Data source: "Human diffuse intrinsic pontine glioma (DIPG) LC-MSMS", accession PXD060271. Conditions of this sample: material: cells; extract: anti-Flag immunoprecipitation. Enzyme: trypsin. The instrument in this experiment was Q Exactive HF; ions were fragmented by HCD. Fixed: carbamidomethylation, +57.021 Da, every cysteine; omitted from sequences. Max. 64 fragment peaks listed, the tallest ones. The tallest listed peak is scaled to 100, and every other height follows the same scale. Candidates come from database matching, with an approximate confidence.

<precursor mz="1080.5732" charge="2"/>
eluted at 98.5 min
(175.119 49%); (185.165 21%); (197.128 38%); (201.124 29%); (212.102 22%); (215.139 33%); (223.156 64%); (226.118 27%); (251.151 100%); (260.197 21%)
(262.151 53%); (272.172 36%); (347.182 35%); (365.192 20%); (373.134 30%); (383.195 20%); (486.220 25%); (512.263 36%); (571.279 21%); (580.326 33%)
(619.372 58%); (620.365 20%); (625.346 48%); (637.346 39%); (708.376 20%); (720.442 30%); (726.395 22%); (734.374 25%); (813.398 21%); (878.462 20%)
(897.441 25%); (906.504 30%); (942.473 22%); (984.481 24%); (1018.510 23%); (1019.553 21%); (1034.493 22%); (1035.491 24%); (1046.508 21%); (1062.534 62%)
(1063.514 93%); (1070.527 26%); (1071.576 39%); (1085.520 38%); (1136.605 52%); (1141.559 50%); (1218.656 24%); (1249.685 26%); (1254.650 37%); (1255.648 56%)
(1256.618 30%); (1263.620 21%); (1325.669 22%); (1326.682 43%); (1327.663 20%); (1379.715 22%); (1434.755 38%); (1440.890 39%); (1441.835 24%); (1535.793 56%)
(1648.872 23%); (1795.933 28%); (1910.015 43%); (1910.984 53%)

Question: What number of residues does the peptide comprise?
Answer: 19 residues long.

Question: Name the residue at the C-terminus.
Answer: Lysine, symbol K.

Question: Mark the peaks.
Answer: 260.197 is y(2), 720.442 is y(6), 906.504 is y(8), 1218.656 is y(11), 1434.755 is y(13), 1535.793 is y(14), 1648.872 is y(15), 1795.933 is y(16), 1910.015 is y(17), 251.151 is b(2), 365.192 is b(3), 512.263 is b(4), 625.346 is b(5), 726.395 is b(6), 942.473 is b(8), 1070.527 is b(9), 1141.559 is b(10), 571.279 is b(10)++, 1254.650 is b(11), 1325.669 is b(12), 347.182 is b(3)-H2O, 708.376 is b(6)-H2O, 223.156 is a(2), 1071.576 is parent-H2O++, 1255.648 is b(11) isotope

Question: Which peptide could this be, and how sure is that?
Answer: HLNFLTSEQALADFAELIK (confident, 99%)

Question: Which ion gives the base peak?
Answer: The peak at m/z 251.151 comes from b(2), that is, the first 2 residues (HL), charge 1+.

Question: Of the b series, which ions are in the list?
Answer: b2, b3, b4, b5, b6, b8, b9, b10, b11 and b12.

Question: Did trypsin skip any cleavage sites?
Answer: None were missed.

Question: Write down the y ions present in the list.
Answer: y2, y6, y8, y11, y13, y14, y15, y16 and y17.